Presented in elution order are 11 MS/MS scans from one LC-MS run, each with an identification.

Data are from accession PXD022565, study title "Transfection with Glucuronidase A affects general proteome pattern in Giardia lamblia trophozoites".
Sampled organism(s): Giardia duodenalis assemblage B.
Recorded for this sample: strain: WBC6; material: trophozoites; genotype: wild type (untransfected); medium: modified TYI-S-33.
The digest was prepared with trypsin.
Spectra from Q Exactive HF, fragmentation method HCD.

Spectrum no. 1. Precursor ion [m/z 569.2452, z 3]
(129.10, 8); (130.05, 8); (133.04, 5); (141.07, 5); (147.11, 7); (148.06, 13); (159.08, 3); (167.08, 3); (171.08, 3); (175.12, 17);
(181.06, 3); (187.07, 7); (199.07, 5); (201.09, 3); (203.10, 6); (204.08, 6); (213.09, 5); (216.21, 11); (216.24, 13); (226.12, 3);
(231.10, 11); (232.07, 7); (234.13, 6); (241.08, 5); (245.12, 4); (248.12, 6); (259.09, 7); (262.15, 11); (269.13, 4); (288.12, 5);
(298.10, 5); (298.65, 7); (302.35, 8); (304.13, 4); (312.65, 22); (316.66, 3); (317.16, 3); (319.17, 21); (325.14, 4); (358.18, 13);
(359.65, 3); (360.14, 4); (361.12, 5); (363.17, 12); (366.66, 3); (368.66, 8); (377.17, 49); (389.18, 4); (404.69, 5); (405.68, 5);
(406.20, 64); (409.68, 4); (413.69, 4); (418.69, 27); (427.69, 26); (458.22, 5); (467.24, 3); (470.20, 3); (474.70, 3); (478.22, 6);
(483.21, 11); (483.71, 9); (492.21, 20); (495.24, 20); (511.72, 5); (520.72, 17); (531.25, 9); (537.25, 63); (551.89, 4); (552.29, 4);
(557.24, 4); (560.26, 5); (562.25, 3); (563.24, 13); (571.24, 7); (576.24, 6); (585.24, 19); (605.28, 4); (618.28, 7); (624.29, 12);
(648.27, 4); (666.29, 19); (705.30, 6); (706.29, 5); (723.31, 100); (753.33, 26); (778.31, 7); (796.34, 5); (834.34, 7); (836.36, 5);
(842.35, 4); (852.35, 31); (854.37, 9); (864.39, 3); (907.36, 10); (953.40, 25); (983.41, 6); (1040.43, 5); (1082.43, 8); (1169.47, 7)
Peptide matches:
#1 NSRHEETEGEMSGSR (very strong)
PTMs: none; Error: +0.9 ppm; Cleavages seen: 13 of 14; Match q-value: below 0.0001; Neutral mass: 1704.714 Da
Fragment assignments: int. EG-CO (159.08); y1 (175.12); int. EG (187.07); int. ET-CO (203.10); int. ET-H2O (213.09); int. ET (231.10); int. EE-H2O (241.08); y2-NH3 (245.12); b4++ (248.12); int. EE (259.09); y2 (262.15); y5++ (269.13); int. TEG (288.12); b5-NH3++ (304.13); b5++ (312.65); y3 (319.17); y6-NH3++ (325.14); b3 (358.18); int. EET (360.14); b6-NH3++ (368.66); b6++ (377.17); y4-NH3 (389.18); y4 (406.20); b7-H2O++ (418.69); b7++ (427.69); a4 (467.24); b4-NH3 (478.22); b8-H2O++ (483.21); b8++ (492.21); b4 (495.24); b9-H2O++ (511.72); b9++ (520.72); y5 (537.25); parent-H2O+++ (563.24); b10-H2O++ (576.24); b10++ (585.24); b5 (624.29); y6-H2O (648.27); y6 (666.29); y7-H2O (705.30); y7 (723.31); b6 (753.33); y14++ (796.34); y8-H2O (834.34); b7-H2O (836.36); y8 (852.35); b7 (854.37); y9 (953.40); y10 (1082.43); b10 (1169.47)

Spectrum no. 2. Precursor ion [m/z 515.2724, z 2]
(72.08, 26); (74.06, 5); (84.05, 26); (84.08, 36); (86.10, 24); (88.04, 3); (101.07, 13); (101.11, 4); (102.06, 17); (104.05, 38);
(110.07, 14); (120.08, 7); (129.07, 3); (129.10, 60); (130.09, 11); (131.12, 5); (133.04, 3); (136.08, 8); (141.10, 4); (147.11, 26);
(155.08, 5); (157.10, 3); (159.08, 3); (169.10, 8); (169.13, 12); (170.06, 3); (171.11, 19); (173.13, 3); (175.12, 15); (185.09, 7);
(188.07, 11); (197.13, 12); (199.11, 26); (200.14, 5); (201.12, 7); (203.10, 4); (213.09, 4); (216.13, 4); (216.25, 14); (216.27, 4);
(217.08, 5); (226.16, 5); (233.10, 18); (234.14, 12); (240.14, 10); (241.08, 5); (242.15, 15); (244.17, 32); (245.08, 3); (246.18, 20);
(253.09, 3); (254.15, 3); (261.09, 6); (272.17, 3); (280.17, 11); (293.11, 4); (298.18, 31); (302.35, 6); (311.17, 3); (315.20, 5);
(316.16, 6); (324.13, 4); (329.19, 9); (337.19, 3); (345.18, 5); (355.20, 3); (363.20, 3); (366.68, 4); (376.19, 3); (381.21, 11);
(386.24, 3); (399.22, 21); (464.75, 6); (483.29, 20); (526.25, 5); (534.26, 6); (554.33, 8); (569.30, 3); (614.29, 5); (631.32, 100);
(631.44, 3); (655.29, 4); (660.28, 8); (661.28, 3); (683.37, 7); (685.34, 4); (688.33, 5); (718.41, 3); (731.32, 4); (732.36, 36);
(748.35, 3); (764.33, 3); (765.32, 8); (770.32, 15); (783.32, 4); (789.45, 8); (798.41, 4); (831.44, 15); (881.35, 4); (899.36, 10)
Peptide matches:
#1 TPVTPGTGSGR (very strong)
PTMs: none; Error: +5.0 ppm; Cleavages seen: 7 of 10; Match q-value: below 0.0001; Neutral mass: 1028.530 Da
Fragment assignments: Imm-V (72.08); a1 (74.06); a2 (171.11); y1 (175.12); b2 (199.11); b3-H2O (280.17); b3 (298.18); y7++ (316.16); int. VTPG (355.20); y8++ (366.68); y4 (376.19); b4-H2O (381.21); b4 (399.22); y10++ (464.75); y6 (534.26); y7-NH3 (614.29); y7 (631.32); y8 (732.36); y9 (831.44)
Likely also present: AKSEEDAQEAPAAPK/3 at m/z 514.59, with y1 (147.11); b2 (200.14); y2 (244.17); y3 (315.20); y4 (386.24); y5 (483.29); y6 (554.33); b6 (660.28); y7 (683.37); b7 (731.32)

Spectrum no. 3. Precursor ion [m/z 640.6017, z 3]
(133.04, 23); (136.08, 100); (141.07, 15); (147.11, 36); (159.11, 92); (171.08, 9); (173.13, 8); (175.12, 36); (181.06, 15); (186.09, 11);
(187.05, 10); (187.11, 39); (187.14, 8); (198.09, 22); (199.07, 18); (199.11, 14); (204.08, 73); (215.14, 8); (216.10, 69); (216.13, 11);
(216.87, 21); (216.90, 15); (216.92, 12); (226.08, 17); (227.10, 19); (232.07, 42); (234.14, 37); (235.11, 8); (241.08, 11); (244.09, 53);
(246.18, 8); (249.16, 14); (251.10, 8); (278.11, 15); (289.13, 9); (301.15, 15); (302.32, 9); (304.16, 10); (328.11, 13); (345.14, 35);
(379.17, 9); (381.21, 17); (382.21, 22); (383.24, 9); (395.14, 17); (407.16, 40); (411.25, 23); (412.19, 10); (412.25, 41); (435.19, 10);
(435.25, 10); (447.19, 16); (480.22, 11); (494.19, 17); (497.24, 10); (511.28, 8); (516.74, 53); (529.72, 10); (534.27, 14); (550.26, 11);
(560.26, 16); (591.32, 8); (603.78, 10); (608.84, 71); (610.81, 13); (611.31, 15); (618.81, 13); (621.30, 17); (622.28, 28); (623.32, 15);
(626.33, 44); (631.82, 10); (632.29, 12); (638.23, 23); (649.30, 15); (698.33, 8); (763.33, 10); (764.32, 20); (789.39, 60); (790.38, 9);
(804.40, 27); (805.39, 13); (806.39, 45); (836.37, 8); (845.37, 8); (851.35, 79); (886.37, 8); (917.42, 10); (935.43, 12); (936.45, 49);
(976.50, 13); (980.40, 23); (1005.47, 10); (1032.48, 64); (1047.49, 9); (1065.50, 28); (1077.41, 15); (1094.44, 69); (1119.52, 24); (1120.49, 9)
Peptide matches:
#1 C(cam)AYNEYSPEGQADC(cam)KK (very strong)
PTMs: carbamidomethylation on C1 and carbamidomethylation on C14; Error: +0.4 ppm; Cleavages seen: 11 of 15; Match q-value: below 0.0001; Neutral mass: 1918.783 Da
Fragment assignments: a1 (133.04); Imm-Y (136.08); y1 (147.11); a2 (204.08); b2 (232.07); b3 (395.14); int. YNE (407.16); int. PEGQ (412.19); y3 (435.25); y9++ (516.74); y4 (550.26); y10++ (560.26); y5 (621.30); b5 (638.23); y13++ (763.33); y7 (806.39); y8-H2O (917.42); y8 (935.43); y9 (1032.48); y10 (1119.52)
Likely also present: SVNESDDVMER/2 at m/z 640.77, with y1 (175.12); b2 (187.11); b3 (301.15); y2 (304.16); y4 (534.27); y5 (649.30); y6 (764.32); y7 (851.35); y8 (980.40); y9 (1094.44)

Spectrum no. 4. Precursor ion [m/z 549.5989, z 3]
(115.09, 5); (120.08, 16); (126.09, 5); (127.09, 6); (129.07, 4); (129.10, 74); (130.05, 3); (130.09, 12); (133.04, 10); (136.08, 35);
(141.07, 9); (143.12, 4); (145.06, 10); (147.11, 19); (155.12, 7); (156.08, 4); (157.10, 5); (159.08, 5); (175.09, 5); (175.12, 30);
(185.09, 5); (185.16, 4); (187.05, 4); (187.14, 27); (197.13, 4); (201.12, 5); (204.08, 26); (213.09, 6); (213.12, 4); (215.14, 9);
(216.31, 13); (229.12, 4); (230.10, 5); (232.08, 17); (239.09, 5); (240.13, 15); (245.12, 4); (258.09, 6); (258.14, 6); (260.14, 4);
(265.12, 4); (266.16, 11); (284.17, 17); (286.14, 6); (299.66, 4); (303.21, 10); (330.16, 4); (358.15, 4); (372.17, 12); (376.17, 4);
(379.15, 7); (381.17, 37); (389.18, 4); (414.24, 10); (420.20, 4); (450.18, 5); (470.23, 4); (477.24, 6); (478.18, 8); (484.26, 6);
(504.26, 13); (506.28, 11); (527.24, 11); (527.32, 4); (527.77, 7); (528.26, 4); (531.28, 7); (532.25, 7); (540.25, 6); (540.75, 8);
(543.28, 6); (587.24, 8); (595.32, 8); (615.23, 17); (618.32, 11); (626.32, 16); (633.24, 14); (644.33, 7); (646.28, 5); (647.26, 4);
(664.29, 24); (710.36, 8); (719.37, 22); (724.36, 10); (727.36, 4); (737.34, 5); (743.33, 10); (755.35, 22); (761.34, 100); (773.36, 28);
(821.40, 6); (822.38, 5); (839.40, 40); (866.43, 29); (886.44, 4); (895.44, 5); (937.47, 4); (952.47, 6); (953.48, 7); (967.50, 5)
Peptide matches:
#1 ETEKGVEIPC(cam)GYHK (very strong)
PTMs: carbamidomethylation on C10; Error: -1.3 ppm; Cleavages seen: 7 of 13; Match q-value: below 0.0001; Neutral mass: 1645.775 Da
Fragment assignments: y1-H2O (129.10); y1-NH3 (130.09); Imm-C(cam) (133.04); Imm-Y (136.08); y1 (147.11); b2-H2O (213.09); y2-H2O (266.16); y2 (284.17); int. GVE (286.14); int. GYH (358.15); y6++ (381.17); int. EKGV (414.24); b4-H2O (470.23); int. PC(cam)GY (478.18); y4 (504.26); b5-H2O (527.24); int. PC(cam)GYH (615.23); b6-H2O (626.32); b6 (644.33); y5-NH3 (647.26); y5 (664.29); b7-H2O (755.35); y6 (761.34); b7 (773.36)

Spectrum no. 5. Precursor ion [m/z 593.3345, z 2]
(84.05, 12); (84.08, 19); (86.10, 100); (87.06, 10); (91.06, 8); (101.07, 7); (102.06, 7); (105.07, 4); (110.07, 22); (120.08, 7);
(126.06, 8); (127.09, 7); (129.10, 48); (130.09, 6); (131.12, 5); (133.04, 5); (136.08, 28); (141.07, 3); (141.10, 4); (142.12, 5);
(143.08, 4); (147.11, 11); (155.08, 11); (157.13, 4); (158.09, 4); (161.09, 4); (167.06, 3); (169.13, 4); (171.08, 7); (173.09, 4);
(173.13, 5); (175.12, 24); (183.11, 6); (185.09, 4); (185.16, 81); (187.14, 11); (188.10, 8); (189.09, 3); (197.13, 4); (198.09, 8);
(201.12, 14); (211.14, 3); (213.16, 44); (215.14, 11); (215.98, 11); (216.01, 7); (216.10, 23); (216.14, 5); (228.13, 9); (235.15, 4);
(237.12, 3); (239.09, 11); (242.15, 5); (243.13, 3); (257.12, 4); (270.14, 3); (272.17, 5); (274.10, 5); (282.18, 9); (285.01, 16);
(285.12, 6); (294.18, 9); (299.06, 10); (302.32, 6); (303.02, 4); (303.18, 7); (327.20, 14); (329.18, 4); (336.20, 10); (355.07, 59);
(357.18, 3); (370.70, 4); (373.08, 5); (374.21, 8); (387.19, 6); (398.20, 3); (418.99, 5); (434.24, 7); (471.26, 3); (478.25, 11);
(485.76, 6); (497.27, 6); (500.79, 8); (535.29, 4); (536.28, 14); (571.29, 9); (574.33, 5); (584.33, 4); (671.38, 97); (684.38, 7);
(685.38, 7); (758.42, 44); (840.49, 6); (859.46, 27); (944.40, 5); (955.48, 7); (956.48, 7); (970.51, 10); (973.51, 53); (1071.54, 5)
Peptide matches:
#1 VLNTSPSLAGAR (very strong)
PTMs: none; Error: +2.6 ppm; Cleavages seen: 8 of 11; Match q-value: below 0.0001; Neutral mass: 1184.654 Da
Fragment assignments: Imm-L/I (86.10); Imm-N (87.06); y1-NH3 (158.09); int. TS-CO (161.09); int. TS-H2O (171.08); int. SL-CO (173.13); y1 (175.12); int. SL-H2O (183.11); int. SP (185.09); a2 (185.16); int. NT-CO (188.10); int. TS (189.09); int. NT-H2O (198.09); int. SL (201.12); b2 (213.16); int. NT (216.10); int. LN (228.13); int. LAG (242.15); y3 (303.18); b3 (327.20); int. LNT (329.18); y7++ (336.20); y8-H2O++ (370.70); y4 (374.21); y10-H2O++ (478.25); b5-H2O (497.27); y11-NH3++ (535.29); y6 (574.33); parent-H2O++ (584.33); y7 (671.38); y8 (758.42); y9 (859.46); y10-NH3 (956.48); y10 (973.51)

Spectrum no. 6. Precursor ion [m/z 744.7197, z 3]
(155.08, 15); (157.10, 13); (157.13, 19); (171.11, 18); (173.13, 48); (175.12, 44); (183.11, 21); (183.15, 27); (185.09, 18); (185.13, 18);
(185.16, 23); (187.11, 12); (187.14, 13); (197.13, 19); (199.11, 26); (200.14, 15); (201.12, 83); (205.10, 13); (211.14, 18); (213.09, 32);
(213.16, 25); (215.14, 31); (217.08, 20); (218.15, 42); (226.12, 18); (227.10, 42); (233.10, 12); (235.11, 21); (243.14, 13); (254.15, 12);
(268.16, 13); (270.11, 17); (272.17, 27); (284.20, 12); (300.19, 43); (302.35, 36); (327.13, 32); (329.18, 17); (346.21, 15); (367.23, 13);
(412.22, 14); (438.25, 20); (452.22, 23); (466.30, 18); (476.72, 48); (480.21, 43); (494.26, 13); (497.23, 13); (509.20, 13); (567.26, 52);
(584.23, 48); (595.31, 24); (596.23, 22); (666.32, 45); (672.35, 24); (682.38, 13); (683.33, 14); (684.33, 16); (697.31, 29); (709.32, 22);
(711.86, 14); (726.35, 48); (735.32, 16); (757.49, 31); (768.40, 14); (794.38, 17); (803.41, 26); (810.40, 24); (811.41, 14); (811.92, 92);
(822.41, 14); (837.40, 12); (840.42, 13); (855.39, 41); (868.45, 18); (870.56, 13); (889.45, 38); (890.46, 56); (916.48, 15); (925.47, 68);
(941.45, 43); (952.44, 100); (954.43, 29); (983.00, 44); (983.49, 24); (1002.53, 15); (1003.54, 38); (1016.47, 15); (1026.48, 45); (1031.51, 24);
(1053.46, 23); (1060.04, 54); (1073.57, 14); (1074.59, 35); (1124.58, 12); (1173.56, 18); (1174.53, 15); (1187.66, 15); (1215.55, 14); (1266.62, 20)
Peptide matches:
#1 IGPDNISLRPIDFQVSSMSR (very strong)
PTMs: none; Error: +0.2 ppm; Cleavages seen: 14 of 19; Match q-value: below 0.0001; Neutral mass: 2231.137 Da
Fragment assignments: b2 (171.11); y1 (175.12); b3 (268.16); int. GPD (270.11); int. PDN (327.13); b5-NH3 (480.21); b5 (497.23); y5 (567.26); y6 (666.32); y12++ (711.86); y13++ (768.40); y7 (794.38); y14-NH3++ (803.41); y14++ (811.92); y15++ (868.45); y16-H2O++ (916.48); y16++ (925.47); y8 (941.45); y17++ (983.00); y18++ (1031.51); y19++ (1060.04); y11 (1266.62)

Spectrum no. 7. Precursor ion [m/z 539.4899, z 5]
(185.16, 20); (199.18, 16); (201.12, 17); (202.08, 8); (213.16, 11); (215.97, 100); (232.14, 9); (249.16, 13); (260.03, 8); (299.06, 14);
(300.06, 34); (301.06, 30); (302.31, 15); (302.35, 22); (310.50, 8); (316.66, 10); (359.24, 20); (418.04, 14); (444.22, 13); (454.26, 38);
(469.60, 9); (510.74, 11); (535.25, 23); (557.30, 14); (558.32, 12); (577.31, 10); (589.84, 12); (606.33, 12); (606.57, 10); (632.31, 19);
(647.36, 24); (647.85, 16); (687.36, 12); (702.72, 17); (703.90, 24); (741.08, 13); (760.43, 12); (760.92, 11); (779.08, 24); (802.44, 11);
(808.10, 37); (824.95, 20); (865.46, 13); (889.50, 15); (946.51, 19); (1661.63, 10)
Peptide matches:
#1 SALSNDTLDKEILDQIRGDHILAR (strong)
PTMs: none; Error: -0.5 ppm; Cleavages seen: 10 of 23; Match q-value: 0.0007; Neutral mass: 2692.413 Da
Fragment assignments: y3 (359.24); y12+++ (469.60); y10++ (589.84); y11++ (647.36); y18+++ (702.72); y12++ (703.90); y19+++ (741.08); y13++ (760.43); b21+++ (779.08); y21+++ (808.10); y14++ (824.95); y16++ (946.51)
Likely also present: KNEYPPLYEDAFEVFHR/4 at m/z 539.26, with b4 (535.25); y4 (558.32); b5 (632.31); y5 (687.36)

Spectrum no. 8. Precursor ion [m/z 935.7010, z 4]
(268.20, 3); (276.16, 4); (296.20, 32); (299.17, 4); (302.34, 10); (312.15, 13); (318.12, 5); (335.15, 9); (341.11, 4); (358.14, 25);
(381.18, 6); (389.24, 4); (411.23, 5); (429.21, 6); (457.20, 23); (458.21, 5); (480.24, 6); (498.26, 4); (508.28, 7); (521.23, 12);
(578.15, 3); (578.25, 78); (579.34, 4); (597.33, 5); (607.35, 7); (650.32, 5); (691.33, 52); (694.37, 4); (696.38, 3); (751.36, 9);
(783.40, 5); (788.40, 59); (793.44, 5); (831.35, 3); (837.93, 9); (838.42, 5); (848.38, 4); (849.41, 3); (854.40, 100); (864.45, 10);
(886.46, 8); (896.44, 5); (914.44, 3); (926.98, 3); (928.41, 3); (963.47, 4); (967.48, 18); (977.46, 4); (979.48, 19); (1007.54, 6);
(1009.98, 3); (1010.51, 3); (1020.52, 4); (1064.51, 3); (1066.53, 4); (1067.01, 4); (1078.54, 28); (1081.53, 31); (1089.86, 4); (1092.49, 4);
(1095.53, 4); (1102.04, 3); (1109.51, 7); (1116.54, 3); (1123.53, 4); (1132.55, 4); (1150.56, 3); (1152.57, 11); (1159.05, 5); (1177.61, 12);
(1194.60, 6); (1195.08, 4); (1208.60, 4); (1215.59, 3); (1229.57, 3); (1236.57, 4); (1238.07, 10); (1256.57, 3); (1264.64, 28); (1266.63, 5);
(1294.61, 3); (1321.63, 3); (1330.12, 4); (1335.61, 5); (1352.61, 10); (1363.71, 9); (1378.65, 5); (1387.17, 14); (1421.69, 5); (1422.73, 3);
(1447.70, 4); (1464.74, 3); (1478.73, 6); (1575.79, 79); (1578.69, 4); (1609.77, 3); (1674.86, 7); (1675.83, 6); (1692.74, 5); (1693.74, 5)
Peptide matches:
#1 NENVYDLNFKDPENPNKVSGAELANIYLGWC(cam)R (very strong)
PTMs: carbamidomethylation on C31; Error: +0.3 ppm; Cleavages seen: 17 of 31; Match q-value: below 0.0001; Neutral mass: 3738.775 Da
Fragment assignments: int. LAN (299.17); y2-NH3 (318.12); y2 (335.15); b3-NH3 (341.11); b3 (358.14); a4 (429.21); b4 (457.20); y3 (521.23); y4 (578.25); y5 (691.33); b7-NH3 (831.35); b7 (848.38); y6 (854.40); y7 (967.48); y8-NH3 (1064.51); y8 (1081.53); b9 (1109.51); y9 (1152.57); y21++ (1194.60); b22-NH3++ (1229.57); b22++ (1238.07); b23++ (1294.61); b24-NH3++ (1321.63); b24++ (1330.12); b11-NH3 (1335.61); b11 (1352.61); b25-NH3++ (1378.65); b25++ (1387.17); y12-H2O (1447.70); b13 (1578.69); y14 (1609.77); b14 (1692.74); b14 isotope (1693.74)
Likely also present: VPVPDVSVVDLTC(cam)TLEK/2 at m/z 936.00, with y2 (276.16); b3 (296.20); y3 (389.24); b5 (508.28); b6 (607.35); y5 (650.32); y6 (751.36); b8 (793.44); y7 (864.45); y8 (979.48); b10 (1007.54); y9 (1078.54); y10 (1177.61); y11 (1264.64); y12 (1363.71); y14 (1575.79); y15 (1674.86)

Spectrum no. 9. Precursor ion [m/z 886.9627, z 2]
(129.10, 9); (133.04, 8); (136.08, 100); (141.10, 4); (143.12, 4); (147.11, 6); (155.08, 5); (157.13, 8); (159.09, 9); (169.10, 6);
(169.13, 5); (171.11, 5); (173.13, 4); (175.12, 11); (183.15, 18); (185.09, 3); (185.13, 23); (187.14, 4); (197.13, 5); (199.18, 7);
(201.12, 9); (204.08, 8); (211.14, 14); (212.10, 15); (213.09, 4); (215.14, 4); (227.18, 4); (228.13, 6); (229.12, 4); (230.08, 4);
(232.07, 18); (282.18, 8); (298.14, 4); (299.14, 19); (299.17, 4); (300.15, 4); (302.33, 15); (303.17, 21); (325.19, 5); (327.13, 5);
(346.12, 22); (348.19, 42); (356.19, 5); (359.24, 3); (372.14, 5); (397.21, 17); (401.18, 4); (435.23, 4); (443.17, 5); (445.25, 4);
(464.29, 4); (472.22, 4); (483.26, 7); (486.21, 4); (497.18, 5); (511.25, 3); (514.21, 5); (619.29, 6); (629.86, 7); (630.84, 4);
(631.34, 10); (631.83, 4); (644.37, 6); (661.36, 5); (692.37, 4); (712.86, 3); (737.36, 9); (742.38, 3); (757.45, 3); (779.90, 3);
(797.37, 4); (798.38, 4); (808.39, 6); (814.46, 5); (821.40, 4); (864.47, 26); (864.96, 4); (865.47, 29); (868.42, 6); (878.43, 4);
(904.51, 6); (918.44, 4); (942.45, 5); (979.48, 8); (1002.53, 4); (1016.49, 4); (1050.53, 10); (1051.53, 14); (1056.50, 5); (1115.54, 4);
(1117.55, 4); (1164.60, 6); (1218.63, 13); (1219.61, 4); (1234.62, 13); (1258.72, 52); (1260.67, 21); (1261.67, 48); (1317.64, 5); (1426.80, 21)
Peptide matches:
#1 LIDNVTDMNIVADLAR (strong)
PTMs: none; Error: -1.7 ppm; Cleavages seen: 8 of 15; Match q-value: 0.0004; Neutral mass: 1771.911 Da
Fragment assignments: y1 (175.12); a2 (199.18); b2 (227.18); y3 (359.24); y6 (644.37); y7 (757.45); y9 (1002.53); y10 (1117.55); y11 (1218.63)

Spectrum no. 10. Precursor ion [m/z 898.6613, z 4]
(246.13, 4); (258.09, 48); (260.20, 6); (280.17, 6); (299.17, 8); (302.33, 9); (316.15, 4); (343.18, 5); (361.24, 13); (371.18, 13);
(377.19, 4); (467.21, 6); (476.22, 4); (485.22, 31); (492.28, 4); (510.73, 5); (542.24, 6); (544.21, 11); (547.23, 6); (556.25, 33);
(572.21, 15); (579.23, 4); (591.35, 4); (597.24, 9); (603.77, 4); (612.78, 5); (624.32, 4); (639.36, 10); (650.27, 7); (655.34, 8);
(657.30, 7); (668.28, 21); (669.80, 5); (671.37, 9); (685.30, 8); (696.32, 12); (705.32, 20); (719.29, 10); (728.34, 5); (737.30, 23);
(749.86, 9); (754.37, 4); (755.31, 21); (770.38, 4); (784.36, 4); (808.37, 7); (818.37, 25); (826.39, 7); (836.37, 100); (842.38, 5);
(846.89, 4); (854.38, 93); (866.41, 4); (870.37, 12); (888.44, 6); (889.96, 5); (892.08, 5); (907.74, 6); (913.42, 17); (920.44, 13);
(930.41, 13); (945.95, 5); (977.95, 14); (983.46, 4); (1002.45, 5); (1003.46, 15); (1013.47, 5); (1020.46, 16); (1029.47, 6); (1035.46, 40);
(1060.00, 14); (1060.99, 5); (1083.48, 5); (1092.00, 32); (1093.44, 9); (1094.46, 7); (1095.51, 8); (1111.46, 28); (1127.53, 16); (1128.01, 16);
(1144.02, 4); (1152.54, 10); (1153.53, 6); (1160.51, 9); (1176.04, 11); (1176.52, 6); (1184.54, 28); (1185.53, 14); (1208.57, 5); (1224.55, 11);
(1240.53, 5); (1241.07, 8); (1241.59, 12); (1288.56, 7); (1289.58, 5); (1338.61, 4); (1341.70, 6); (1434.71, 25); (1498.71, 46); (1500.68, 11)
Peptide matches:
#1 EMAQHASVPC(cam)INALDDFGHPLQMVC(cam)DFM(ox)TIK (very strong)
PTMs: carbamidomethylation on C10, carbamidomethylation on C25 and oxidation on M28; Error: +1.0 ppm; Cleavages seen: 22 of 30; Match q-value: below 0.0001; Neutral mass: 3590.616 Da
Fragment assignments: y4-NH3++ (246.13); int. PC(cam) (258.09); y2 (260.20); int. INA (299.17); y3 (361.24); int. PC(cam)I (371.18); b9-H2O++ (467.21); b9++ (476.22); int. PC(cam)IN (485.22); b10-H2O++ (547.23); int. PC(cam)INA (556.25); b5-H2O (579.23); y5-CH4SO (591.35); b5 (597.24); b11-H2O++ (603.77); b11++ (612.78); b6-H2O (650.27); y5 (655.34); b6 (668.28); b12++ (669.80); b13-H2O++ (696.32); b13++ (705.32); y18+++ (728.34); b7-H2O (737.30); y12++ (749.86); b7 (755.31); y6 (770.38); a8 (826.39); b8-H2O (836.37); y14++ (846.89); b8 (854.38); y7-CH4SO (866.41); y15-CH4SO++ (888.44); y23+++ (913.42); y15++ (920.44); y7 (930.41); y16-CH4SO++ (945.95); y16++ (977.95); y17-CH4SO++ (1003.46); y8 (1029.47); y17++ (1035.46); y18-CH4SO++ (1060.00); y18-NH3++ (1083.48); y18++ (1092.00); b10-H2O (1093.44); b10 (1111.46); y19++ (1127.53); b21-NH3++ (1144.02); b21++ (1152.54); y9 (1160.51); y20-NH3++ (1176.04); y20++ (1184.54); b11 (1224.55); y21++ (1241.07); y10 (1288.56); b12 (1338.61); y12-CH4SO (1434.71); y12 (1498.71)

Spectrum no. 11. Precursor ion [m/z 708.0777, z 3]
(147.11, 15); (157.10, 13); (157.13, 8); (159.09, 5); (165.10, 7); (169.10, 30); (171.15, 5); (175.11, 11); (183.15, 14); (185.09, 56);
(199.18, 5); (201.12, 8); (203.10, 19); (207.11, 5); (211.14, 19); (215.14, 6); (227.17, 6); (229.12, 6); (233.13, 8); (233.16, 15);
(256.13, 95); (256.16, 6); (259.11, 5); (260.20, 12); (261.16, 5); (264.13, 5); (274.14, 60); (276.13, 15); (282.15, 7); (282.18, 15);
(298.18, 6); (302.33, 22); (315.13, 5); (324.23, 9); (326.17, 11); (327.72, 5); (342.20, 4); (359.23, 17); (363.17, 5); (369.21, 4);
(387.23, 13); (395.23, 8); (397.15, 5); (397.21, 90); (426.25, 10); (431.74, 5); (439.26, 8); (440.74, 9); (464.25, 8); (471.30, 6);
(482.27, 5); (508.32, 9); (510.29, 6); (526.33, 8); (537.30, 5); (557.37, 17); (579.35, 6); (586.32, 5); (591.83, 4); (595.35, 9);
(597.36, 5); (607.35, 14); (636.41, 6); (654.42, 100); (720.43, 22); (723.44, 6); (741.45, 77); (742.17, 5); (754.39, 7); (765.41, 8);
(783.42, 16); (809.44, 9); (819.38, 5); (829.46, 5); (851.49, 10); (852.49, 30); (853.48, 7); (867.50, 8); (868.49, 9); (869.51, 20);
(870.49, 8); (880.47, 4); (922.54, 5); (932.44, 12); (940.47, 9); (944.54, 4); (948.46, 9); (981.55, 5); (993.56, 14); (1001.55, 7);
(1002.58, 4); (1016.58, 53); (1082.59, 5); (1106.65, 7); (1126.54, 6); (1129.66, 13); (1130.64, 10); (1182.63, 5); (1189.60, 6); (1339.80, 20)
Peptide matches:
#1 TTALPALDPLLFQSPPSILK (very strong)
PTMs: none; Error: +1.3 ppm; Cleavages seen: 13 of 19; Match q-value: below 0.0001; Neutral mass: 2121.211 Da
Fragment assignments: y1 (147.11); int. PA (169.10); a2 (175.11); int. LP-CO (183.15); b2-H2O (185.09); int. LL-CO (199.18); int. SI (201.12); b2 (203.10); int. LP (211.14); int. LL (227.17); int. LD (229.12); int. LF-CO (233.16); b3-H2O (256.13); y2 (260.20); int. LF (261.16); int. SPP-H2O (264.13); b3 (274.14); int. FQ (276.13); int. SPP (282.15); int. ALP (282.18); int. PSI (298.18); int. PLL (324.23); int. LDP (326.17); y6++ (327.72); a4 (359.23); int. FQS (363.17); b4-H2O (369.21); b4 (387.23); int. PPSI (395.23); int. PALD (397.21); y8-H2O++ (426.25); int. LDPL (439.26); int. PLLF (471.30); int. PPSIL (508.32); b6-H2O (537.30); y5 (557.37); int. PALDPL (607.35); y6-H2O (636.41); y6 (654.42); y7-H2O (723.44); y7 (741.45); b8-H2O (765.41); b8 (783.42); y8-H2O (851.49); y8-NH3 (852.49); y8 (869.51); b9 (880.47); b10 (993.56); y19-NH3++ (1002.58); y9 (1016.58); b11 (1106.65); y10 (1129.66); y12 (1339.80)